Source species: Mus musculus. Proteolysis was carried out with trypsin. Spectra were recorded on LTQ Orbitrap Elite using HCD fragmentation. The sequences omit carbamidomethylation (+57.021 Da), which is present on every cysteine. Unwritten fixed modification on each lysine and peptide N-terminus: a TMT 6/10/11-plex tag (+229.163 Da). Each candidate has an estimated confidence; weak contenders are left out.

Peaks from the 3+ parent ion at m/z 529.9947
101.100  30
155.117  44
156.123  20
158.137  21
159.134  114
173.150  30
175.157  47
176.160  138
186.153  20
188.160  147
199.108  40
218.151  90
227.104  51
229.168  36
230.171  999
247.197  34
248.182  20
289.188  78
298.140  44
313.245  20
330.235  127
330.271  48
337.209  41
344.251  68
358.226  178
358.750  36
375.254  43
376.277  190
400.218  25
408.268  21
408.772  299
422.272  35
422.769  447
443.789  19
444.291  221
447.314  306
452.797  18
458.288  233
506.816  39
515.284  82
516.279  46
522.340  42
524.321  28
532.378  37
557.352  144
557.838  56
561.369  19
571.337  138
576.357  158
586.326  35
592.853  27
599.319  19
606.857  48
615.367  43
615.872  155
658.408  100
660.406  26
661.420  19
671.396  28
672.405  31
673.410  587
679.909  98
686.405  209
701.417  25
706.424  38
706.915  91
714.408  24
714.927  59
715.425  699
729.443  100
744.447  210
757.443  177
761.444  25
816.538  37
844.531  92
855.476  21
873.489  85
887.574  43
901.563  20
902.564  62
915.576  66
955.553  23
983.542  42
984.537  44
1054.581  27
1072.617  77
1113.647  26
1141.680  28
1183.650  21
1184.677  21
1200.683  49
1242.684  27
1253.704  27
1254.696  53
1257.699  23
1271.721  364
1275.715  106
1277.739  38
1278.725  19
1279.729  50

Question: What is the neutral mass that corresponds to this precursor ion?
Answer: The value is 1586.962 Da, the product of (m/z − 1.00728) and 3.

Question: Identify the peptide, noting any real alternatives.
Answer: QKEAPEAK, 99%

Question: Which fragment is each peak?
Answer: 230.171 is intact tag; 298.140 is int EAP; 330.235 is a1; 337.209 is y4++; 358.226 is b1; 376.277 is y1; 422.769 is b3++; 447.314 is y2; 458.288 is b4++; 506.816 is b5++; 524.321 is precursor-NH3+++; 571.337 is b6++; 576.357 is y3; 606.857 is b7++; 615.872 is y7++; 673.410 is y4; 744.447 is y5; 816.538 is a3; 844.531 is b3; 855.476 is y6-H2O; 873.489 is y6; 887.574 is a4; 915.576 is b4

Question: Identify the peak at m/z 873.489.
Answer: That peak, m/z 873.489, is y6: the last 6 residues (EAPEAK), charge 1+.

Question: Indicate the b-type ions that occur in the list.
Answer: b1, b3, b4, b5, b6 and b7.

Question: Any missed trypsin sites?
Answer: 1, namely after K2.